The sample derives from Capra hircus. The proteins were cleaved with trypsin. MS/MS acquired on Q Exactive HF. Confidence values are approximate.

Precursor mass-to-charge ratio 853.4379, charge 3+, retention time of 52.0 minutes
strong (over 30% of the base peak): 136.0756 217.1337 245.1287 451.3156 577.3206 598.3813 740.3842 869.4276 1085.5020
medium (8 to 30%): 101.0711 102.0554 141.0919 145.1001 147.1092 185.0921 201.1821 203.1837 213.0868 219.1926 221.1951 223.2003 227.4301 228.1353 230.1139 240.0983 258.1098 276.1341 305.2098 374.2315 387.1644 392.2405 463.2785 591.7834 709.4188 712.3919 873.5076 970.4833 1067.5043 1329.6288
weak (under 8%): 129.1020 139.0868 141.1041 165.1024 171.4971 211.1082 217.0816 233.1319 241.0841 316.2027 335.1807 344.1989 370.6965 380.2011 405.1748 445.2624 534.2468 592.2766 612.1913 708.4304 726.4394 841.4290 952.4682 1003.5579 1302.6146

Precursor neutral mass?
From (m/z − 1.00728) × 3 we get 2557.292 Da.

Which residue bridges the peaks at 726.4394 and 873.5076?
For a gap of 147.0682, the match is phenylalanine (F), with residue mass 147.0684.

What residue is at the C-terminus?
K, that is, lysine.

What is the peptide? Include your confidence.
[iTRAQ8plex]-SANYETDPFVQEFQFK[iTRAQ8plex] 99%

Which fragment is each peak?
451.3156: y1 +K[iTRAQ8plex] | 598.3813: y2 +F | 726.4394: y3 +Q | 873.5076: y4 +F | 392.2405: b1 +[iTRAQ8plex]-S | 463.2785: b2 +A | 577.3206: b3 +N | 740.3842: b4 +Y | 869.4276: b5 +E | 970.4833: b6 +T | 1085.5020: b7 +D | 1329.6288: b9 +PF | 708.4304: y3-H2O | 709.4188: y3-NH3 | 445.2624: b2-H2O | 952.4682: b6-H2O | 712.3919: a4 | 841.4290: a5 | 185.0921: internal DP-CO | 213.0868: internal DP | 217.0816: internal TD | 217.1337: internal PF-CO | 245.1287: internal PF | 276.1341: internal FQ | 387.1644: internal QEF-H2O | 405.1748: internal QEF | 101.0711: Imm-Q | 102.0554: Imm-E | 136.0756: Imm-Y | 305.2098: whole tag

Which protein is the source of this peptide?
Protein argonaute-3 (AGO3, A0A452E977), residues 386 to 401; it is shared, with other genes numbering 6.

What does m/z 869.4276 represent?
The ion b5 gives the peak at m/z 869.4276; it corresponds to the first 5 residues (SANYE), charge 1+.